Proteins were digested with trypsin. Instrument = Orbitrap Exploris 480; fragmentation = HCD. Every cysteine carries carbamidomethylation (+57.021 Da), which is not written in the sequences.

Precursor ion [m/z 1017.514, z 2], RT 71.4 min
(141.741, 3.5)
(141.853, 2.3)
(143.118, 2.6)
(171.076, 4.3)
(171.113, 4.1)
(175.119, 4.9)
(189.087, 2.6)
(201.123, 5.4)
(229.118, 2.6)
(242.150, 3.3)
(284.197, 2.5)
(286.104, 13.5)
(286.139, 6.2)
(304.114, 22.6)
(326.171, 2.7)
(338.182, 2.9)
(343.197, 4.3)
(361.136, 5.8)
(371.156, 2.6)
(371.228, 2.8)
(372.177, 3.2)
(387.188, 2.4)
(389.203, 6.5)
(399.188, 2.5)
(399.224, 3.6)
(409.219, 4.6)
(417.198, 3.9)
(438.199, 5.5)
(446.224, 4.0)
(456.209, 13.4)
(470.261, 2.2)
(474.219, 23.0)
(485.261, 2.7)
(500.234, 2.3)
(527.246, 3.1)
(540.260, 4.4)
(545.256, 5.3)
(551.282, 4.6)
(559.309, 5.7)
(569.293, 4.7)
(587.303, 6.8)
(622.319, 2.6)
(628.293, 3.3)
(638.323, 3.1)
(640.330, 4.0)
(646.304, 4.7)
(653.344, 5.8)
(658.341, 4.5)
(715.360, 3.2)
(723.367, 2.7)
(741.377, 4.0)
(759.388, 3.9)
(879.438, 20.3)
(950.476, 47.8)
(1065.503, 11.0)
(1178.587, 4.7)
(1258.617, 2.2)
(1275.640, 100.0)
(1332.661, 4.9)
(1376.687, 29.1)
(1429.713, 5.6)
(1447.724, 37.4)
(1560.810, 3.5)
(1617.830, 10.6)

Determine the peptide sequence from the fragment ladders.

Taking the precursor at m/z 1017.514 with its charge of 2+, we get a neutral mass of 2033.013 Da.

With water plus a proton (19.018) as the starting point, the y ladder from the C-terminus reads:
y1 175.119: +156.101 = R
y2 338.182: +163.063 = Y
y3 409.219: +71.037 = A
y4 540.260: +131.041 = M
y5 653.344: +113.084 = L/I
y7 879.438: +226.094 = tentatively E + P, order unknown
y8 950.476: +71.038 = A
y9 1065.503: +115.027 = D
y10 1178.587: +113.084 = L/I
y11 1275.640: +97.053 = P
y12 1376.687: +101.047 = T
y13 1447.724: +71.037 = A
y14 1560.810: +113.086 = L/I
y15 1617.830: +57.020 = G
Gap from the last y ion to MH+: 416.19 = an open gap

b ladder, starting at 1.007 for a proton, read from the N-terminus:
b2 189.087: +188.080 = tentatively G + M, or S + T, order unknown
b3 304.114: +115.027 = D
b4 417.198: +113.084 = L/I
b5 474.219: +57.021 = G
b6 587.303: +113.084 = L/I
b7 658.341: +71.038 = A
b8 759.388: +101.047 = T

Sequence with mass gaps: {188.080}DLGLATPLDA{226.094}LMAYR. Each L may be isoleucine.

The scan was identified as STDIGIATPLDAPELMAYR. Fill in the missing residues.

The gap of 188.080 is ST, calculated 188.080.
The gap of 226.094 is PE, calculated 226.095.
Whole peptide: calculated 2033.014 Da, measured 2033.013.

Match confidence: 99%
Marked peaks: int(IG-CO) 143.118, b2-H2O 171.076, int(IG) 171.113, y1 175.119, b2 189.087, int(DI-CO) 201.123, int(DI) 229.118, int(GIA) 242.150, int(IGI) 284.197, b3-H2O 286.104, int(DIG) 286.139, b3 304.114, int(PLD) 326.171, y2 338.182, int(GIAT) 343.197, int(TDIG) 387.188, a4 389.203, b4-H2O 399.188, int(DIGI) 399.224, y3 409.219, b4 417.198, a5 446.224, b5-H2O 456.209, b5 474.219, y4 540.260, a6 559.309, b6-H2O 569.293, b6 587.303, y11^2+ 638.323, b7-H2O 640.330, y5 653.344, b7 658.341, y13-H2O^2+ 715.360, b8-H2O 741.377, b8 759.388, y7 879.438, y8 950.476, y9 1065.503, y10 1178.587, y11-NH3 1258.617, y11 1275.640, y12 1376.687, y13-H2O 1429.713, y13 1447.724, y14 1560.810, y15 1617.830